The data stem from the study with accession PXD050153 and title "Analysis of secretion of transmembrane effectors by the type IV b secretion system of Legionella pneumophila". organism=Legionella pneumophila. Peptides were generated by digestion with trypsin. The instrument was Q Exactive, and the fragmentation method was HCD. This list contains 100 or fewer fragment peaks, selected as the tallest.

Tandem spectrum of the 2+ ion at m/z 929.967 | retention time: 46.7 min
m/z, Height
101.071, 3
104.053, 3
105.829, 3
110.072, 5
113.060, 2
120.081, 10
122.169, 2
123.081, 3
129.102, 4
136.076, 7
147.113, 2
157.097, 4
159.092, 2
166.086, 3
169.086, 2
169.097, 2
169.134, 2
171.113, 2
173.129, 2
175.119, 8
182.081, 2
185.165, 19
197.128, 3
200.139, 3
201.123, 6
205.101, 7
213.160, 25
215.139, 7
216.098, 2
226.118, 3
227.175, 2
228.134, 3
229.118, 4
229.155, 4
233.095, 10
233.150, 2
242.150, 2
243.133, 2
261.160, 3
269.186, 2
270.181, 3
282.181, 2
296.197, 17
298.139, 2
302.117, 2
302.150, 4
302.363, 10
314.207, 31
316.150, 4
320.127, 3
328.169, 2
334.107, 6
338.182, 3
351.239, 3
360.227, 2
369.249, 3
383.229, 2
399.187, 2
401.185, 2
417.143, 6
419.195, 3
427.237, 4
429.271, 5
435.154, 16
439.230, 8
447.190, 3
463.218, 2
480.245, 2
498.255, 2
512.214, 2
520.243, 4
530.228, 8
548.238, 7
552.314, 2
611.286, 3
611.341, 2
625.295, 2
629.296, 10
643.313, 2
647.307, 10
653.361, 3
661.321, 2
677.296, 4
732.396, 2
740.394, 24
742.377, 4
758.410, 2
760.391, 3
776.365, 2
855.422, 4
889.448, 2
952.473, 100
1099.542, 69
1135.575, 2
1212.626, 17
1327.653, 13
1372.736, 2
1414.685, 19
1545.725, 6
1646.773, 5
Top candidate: VLTMSDIFPDSTITYR
Confidence: 99%
Mods: none | Formula: C83H131N19O27S | Calculated monoisotopic mass: 1857.9183 Da | Share of listed intensity explained: 75% | Bond coverage: 14 of 15
Ion assignments: 175.119 y(1), 338.182 y(2), 439.230 y(3), 552.314 y(4), 653.361 y(5), 740.394 y(6), 855.422 y(7), 952.473 y(8), 1099.542 y(9), 1212.626 y(10), 1327.653 y(11), 1414.685 y(12), 1545.725 y(13), 1646.773 y(14), 213.160 b(2), 314.207 b(3), 647.307 b(6), 760.391 b(7), 296.197 b(3)-H2O, 427.237 b(4)-H2O, 629.296 b(6)-H2O, 742.377 b(7)-H2O, 889.448 b(8)-H2O, 185.165 a(2), 732.396 a(7), 197.128 int. LT-H2O, 201.123 int. DI-CO, 205.101 int. TM-CO, 215.139 int. LT, 229.118 int. DI, 233.095 int. TM, 261.160 int. IF, 298.139 int. SDI-H2O, 302.117 int. TMS-H2O, 316.150 int. SDI, 320.127 int. TMS, 334.107 int. MSD, 435.154 int. TMSD, 447.190 int. MSDI, 463.218 int. SDIF, 104.053 imm(M), 120.081 imm(F), 136.076 imm(Y)